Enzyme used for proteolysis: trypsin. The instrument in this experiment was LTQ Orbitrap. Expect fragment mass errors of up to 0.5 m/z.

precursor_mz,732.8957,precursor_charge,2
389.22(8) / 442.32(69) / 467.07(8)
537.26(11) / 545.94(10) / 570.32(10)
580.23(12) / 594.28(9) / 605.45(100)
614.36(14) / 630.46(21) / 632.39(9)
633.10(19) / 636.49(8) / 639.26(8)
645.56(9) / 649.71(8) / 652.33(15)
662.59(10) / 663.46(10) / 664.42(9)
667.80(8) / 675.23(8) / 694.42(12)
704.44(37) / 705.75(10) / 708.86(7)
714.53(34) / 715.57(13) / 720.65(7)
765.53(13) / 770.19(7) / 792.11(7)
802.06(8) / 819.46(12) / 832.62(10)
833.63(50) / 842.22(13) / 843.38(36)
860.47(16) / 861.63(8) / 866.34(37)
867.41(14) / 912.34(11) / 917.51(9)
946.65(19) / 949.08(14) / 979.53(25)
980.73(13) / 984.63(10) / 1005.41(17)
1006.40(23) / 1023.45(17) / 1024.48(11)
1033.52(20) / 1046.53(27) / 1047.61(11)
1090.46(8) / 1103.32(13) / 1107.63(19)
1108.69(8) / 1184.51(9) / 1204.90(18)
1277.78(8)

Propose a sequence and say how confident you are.
FLGNSLEVYPLGR (very strong, 99%)

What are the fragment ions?
m/z 442.32: y4
m/z 605.45: y5
m/z 704.44: y6
m/z 833.63: y7
m/z 946.65: y8
m/z 1033.52: y9
m/z 1204.90: y11
m/z 632.39: b6
m/z 860.47: b8
m/z 1023.45: b9
m/z 614.36: b6-H2O
m/z 843.38: b8-NH3
m/z 1005.41: b9-H2O
m/z 861.63: b8 isotope
m/z 1024.48: b9 isotope